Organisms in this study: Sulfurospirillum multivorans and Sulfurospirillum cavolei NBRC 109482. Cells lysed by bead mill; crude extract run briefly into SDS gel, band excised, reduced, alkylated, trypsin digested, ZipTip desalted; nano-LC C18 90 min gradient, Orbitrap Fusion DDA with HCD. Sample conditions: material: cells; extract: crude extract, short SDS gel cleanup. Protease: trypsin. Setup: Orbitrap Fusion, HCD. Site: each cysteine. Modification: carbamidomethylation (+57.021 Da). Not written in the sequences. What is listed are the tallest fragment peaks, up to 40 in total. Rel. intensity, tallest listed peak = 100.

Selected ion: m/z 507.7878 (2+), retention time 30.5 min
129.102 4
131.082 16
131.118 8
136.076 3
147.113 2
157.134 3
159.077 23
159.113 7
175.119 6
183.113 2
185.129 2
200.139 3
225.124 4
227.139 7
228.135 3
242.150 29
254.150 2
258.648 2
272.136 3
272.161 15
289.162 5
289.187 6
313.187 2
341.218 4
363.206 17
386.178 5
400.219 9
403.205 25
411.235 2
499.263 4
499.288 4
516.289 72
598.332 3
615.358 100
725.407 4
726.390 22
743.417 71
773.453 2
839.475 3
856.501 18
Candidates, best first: {"SALQVINNR": "99%"}
Theoretical neutral mass: 1013.5618 Da | Share of listed intensity explained: 87% | Bonds covered: 7 of 8 | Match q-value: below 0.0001 | Organism: Sulfurospirillum multivorans | Measured neutral mass: 1013.561 Da
Labelled peaks: 175.119: y1+, 289.162: y2+, 403.205: y3+, 516.289: y4+, 258.648: y4++, 615.358: y5+, 743.417: y6+, 856.501: y7+, 159.077: b2+, 272.161: b3+, 400.219: b4+, 499.288: b5+, 272.136: y2-NH3+, 386.178: y3-NH3+, 499.263: y4-NH3+, 598.332: y5-NH3+, 726.390: y6-NH3+, 839.475: y7-NH3+, 254.150: b3-H2O+, 131.082: a2+, 157.134: internal-AL-CO, 185.129: internal-AL, 200.139: internal-QV-CO, 228.135: internal-QV, 242.150: internal-LQ, 313.187: internal-ALQ, 341.218: internal-LQV